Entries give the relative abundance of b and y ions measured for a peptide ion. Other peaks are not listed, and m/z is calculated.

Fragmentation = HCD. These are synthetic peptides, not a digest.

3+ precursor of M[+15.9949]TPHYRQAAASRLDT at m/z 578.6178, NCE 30
120.066	10	y1
249.090	210	b2
401.687	20	b6 2+
465.716	30	b7 2+
483.202	20	b4
501.235	50	b8 2+
536.753	30	b9 2+
544.794	70	y10 2+
572.272	10	b10 2+
591.310	20	y5
626.326	200	y11 2+
662.347	60	y6
694.855	140	y12 2+
733.384	60	y7
743.381	999	y13 2+
793.905	60	y14 2+
804.421	20	y8
932.480	10	y9

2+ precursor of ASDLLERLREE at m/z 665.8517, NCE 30
159.076	60	b2
274.103	170	b3
351.698	210	y5 2+
387.187	120	b4
433.204	40	y3
500.271	70	b5
527.804	160	b9 2+
529.304	999	y8 2+
546.288	70	y4
586.817	90	y9 2+
592.325	210	b10 2+
629.314	70	b6
702.389	50	y5
785.415	80	b7
831.432	30	y6

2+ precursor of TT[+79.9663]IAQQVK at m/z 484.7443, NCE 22
147.113	160	y1
246.181	70	y2
283.069	290	b2
343.713	70	y6 2+
374.240	110	y3
396.153	50	b3
467.190	80	b4
502.298	180	y4
573.336	999	y5
595.249	20	b5
686.420	659	y6
723.307	20	b6
822.376	30	b7
867.434	60	y7

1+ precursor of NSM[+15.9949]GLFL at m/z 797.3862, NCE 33
202.082	160	b2
279.170	150	y2
349.118	420	b3
406.139	999	b4
519.223	420	b5
666.292	100	b6

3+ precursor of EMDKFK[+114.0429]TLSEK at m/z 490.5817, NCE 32
147.113	380	y1
276.155	120	y2
363.187	659	y3
410.232	70	y6 2+
476.271	360	y4
483.766	120	y7 2+
547.814	250	y8 2+
577.319	999	y5
605.327	669	y9 2+
670.848	160	y10 2+
819.457	120	y6
966.525	180	y7

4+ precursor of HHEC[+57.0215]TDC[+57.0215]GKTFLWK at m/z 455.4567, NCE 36
138.066	70	b2 2+
147.113	430	y1
202.587	80	b3 2+
275.125	999	b2
282.603	140	b4 2+
333.192	460	y2
390.640	120	b6 2+
404.168	230	b3
446.276	160	y3
520.273	80	y8 2+
564.198	110	b4
593.345	110	y4
613.737	40	b10 2+
665.246	30	b5
694.392	140	y5
780.273	130	b6
879.509	50	y7
940.304	30	b7
997.325	30	b8

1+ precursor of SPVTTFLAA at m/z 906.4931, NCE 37
161.092	50	y2
185.092	999	b2
274.176	40	y3
284.160	819	b3
385.208	330	b4
486.256	120	b5
623.340	30	y6
633.324	60	b6
746.408	20	b7

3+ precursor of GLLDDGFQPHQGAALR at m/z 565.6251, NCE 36
171.113	150	b2
175.119	100	y1
284.197	20	b3
288.203	20	y2
359.240	30	y3
376.712	160	y7 2+
425.238	200	y8 2+
430.277	20	y4
487.299	230	y5
591.312	80	y11 2+
615.357	250	y6
648.826	50	y12 2+
706.339	80	y13 2+
752.416	150	y7
762.881	30	y14 2+
849.469	999	y8
977.528	90	y9

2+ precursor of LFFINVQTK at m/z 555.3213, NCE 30
147.113	30	y1
248.160	60	y2
261.160	440	b2
376.219	110	y3
408.228	90	b3
425.245	30	y7 2+
475.287	90	y4
498.779	20	y8 2+
589.330	350	y5
702.414	360	y6
849.483	999	y7
996.551	180	y8

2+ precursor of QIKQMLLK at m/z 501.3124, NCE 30
147.113	999	y1
242.150	90	b2
260.197	619	y2
370.245	40	b3
371.718	10	b6 2+
373.281	120	y3
380.741	170	y6 2+
428.260	40	b7 2+
437.283	60	y7 2+
498.303	20	b4
504.321	260	y4
629.344	50	b5
632.380	310	y5
742.428	80	b6
760.475	699	y6
855.512	70	b7
873.559	60	y7

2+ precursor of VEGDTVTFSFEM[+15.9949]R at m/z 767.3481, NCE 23
175.119	30	y1
229.118	240	b2
286.140	60	b3
322.154	50	y2
401.167	170	b4
451.197	80	y3
502.214	170	b5
598.265	130	y4
601.283	250	b6
653.293	90	y11 2+
685.297	350	y5
702.330	80	b7
717.814	80	y12 2+
832.366	330	y6
849.399	50	b8
933.413	999	y7
936.431	20	b9
1032.482	230	y8
1133.530	160	y9
1248.557	50	y10
1305.578	320	y11